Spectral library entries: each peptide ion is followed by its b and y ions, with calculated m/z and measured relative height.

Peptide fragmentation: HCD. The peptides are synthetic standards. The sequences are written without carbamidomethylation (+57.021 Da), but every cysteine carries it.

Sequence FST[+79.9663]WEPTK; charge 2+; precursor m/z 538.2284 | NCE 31
147.11:200 (y1)
235.11:250 (b2)
248.16:110 (y2)
330.67:70 (y5^2+)
345.21:999 (y3)
416.12:70 (b3)
474.26:220 (y4)
660.34:480 (y5)
731.24:30 (b5)
841.35:60 (y6)
928.38:190 (y7)

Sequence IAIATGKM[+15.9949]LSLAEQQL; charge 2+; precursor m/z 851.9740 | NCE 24
132.10:79 (y1)
185.13:473 (b2)
260.16:999 (y2)
298.21:526 (b3)
369.25:263 (b4)
388.22:473 (y3)
470.30:105 (b5)
501.79:79 (b10^2+)
517.26:237 (y4)
527.32:53 (b6)
558.33:105 (b11^2+)
588.30:368 (y5)
593.85:289 (b12^2+)
655.41:79 (b7)
658.37:394 (b13^2+)
667.85:79 (y12^2+)
701.38:210 (y6)
703.37:79 (y13^2+)
722.40:315 (b14^2+)
759.91:131 (y14^2+)
786.43:999 (b15^2+)
788.41:210 (y7)
802.45:184 (b8)
915.53:605 (b9)
1002.57:421 (b10)
1115.65:894 (b11)
1176.63:79 (y10)
1186.69:841 (b12)
1233.65:263 (y11)
1315.73:789 (b13)
1334.70:263 (y12)
1405.74:158 (y13)
1443.79:526 (b14)

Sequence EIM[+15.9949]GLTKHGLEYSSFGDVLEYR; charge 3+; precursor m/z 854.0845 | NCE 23
338.18:333 (y2)
580.31:166 (y4)
613.32:333 (b11^2+)
679.38:166 (y5)
694.85:333 (b12^2+)
738.36:333 (b13^2+)
781.88:333 (b14^2+)
851.43:999 (y7)
855.41:333 (b15^2+)
941.44:166 (b17^2+)
998.49:500 (y8)
1000.99:333 (y17^2+)
1085.53:500 (y9)
1086.04:333 (y19^2+)
1159.56:333 (y20^2+)
1172.56:500 (y10)
1335.62:333 (y11)

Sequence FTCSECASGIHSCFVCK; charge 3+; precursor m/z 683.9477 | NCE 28
147.11:100 (y1)
249.12:270 (b2)
307.14:200 (y2)
409.15:40 (b3)
469.20:70 (y7^2+)
553.28:20 (y4)
554.26:50 (y9^2+)
597.77:140 (y10^2+)
633.29:140 (y11^2+)
713.31:430 (y5)
777.83:270 (y13^2+)
800.34:150 (y6)
821.34:759 (y14^2+)
901.36:999 (y15^2+)
937.40:200 (y7)
951.88:200 (y16^2+)
952.37:200 (b16^2+)
1050.49:20 (y8)
1107.51:80 (y9)
1194.54:100 (y10)
1265.58:30 (y11)

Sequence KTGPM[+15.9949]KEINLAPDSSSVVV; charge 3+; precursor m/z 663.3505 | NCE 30
118.09:185 (y1)
217.15:999 (y2)
230.15:43 (b2)
287.17:14 (b3)
508.27:14 (b9^2+)
531.26:43 (b5)
564.81:43 (b10^2+)
600.33:585 (b11^2+)
648.85:57 (b12^2+)
706.37:571 (b13^2+)
749.88:271 (b14^2+)
788.40:43 (b7)
793.40:228 (b15^2+)
836.91:714 (b16^2+)
851.44:43 (y16^2+)
886.45:414 (b17^2+)
901.48:43 (b8)
935.98:57 (b18^2+)
1015.52:29 (b9)
1128.61:100 (b10)
1199.65:428 (b11)
1200.65:271 (y12)

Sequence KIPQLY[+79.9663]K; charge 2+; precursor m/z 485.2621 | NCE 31
147.11:20 (y1)
242.19:100 (b2)
364.67:450 (y5^2+)
390.14:100 (y2)
503.23:160 (y3)
631.29:40 (y4)
728.34:999 (y5)
841.42:50 (y6)

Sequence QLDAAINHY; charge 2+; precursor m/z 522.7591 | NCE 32
182.08:100 (y1)
242.15:130 (b2)
309.16:20 (y5^2+)
319.14:999 (y2)
357.18:50 (b3)
428.21:10 (b4)
432.22:170 (b8^2+)
433.18:729 (y3)
499.25:20 (b5)
546.27:569 (y4)
612.34:10 (b6)
617.30:849 (y5)
688.34:430 (y6)
803.37:829 (y7)
916.45:110 (y8)

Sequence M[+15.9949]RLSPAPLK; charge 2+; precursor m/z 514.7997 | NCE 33
147.11:370 (y1)
260.20:90 (y2)
301.16:50 (b5^2+)
304.14:10 (b2)
336.68:70 (b6^2+)
357.25:340 (y3)
385.20:70 (b7^2+)
428.29:20 (y4)
504.26:90 (b4)
525.34:30 (y5)
612.37:20 (y6)
672.35:999 (b6)
725.46:30 (y7)
882.49:110 (b8)

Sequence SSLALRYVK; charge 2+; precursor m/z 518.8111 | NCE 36
147.11:290 (y1)
175.07:240 (b2)
246.18:50 (y2)
288.16:100 (b3)
314.69:40 (b6^2+)
359.19:60 (b4)
375.24:70 (y6^2+)
409.24:60 (y3)
431.78:200 (y7^2+)
472.28:10 (b5)
475.30:110 (y8^2+)
565.35:140 (y4)
628.38:210 (b6)
678.43:410 (y5)
749.47:999 (y6)
791.44:180 (b7)
862.55:509 (y7)
890.51:90 (b8)
949.58:50 (y8)

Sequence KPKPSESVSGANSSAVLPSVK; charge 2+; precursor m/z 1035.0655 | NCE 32
147.11:50 (y1)
226.15:300 (b2)
246.18:90 (y2)
333.21:50 (y3)
354.25:170 (b3)
430.27:999 (y4)
543.35:200 (y5)
635.33:30 (b13^2+)
642.42:40 (y6)
667.38:40 (b6)
678.84:40 (b14^2+)
713.46:20 (y7)
714.36:120 (b15^2+)
754.41:30 (b7)
763.89:190 (b16^2+)
800.49:20 (y8)
820.44:100 (b17^2+)
853.48:70 (b8)
858.44:50 (y18^2+)
887.52:20 (y9)
922.49:150 (y19^2+)
940.51:50 (b9)
962.01:20 (b20^2+)
971.02:80 (y20^2+)
997.53:20 (b10)
1001.56:30 (y10)
1068.57:40 (b11)
1129.62:30 (y12)
1182.61:40 (b12)
1216.65:90 (y13)
1315.72:20 (y14)
1402.75:30 (y15)
1427.71:70 (b15)
1526.78:130 (b16)
1618.83:20 (y17)
1639.86:310 (b17)
1715.88:150 (y18)

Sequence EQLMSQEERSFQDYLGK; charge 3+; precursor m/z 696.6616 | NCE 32
147.11:90 (y1)
204.13:470 (y2)
258.11:280 (b2)
317.22:180 (y3)
371.19:70 (b3)
480.28:190 (y4)
557.29:40 (y9^2+)
595.31:70 (y5)
621.81:90 (y10^2+)
686.33:90 (y11^2+)
723.37:40 (y6)
750.36:130 (y12^2+)
793.88:999 (y13^2+)
859.40:669 (y14^2+)
915.94:480 (y15^2+)
957.47:20 (y8)
971.44:30 (b16^2+)
1242.61:30 (y10)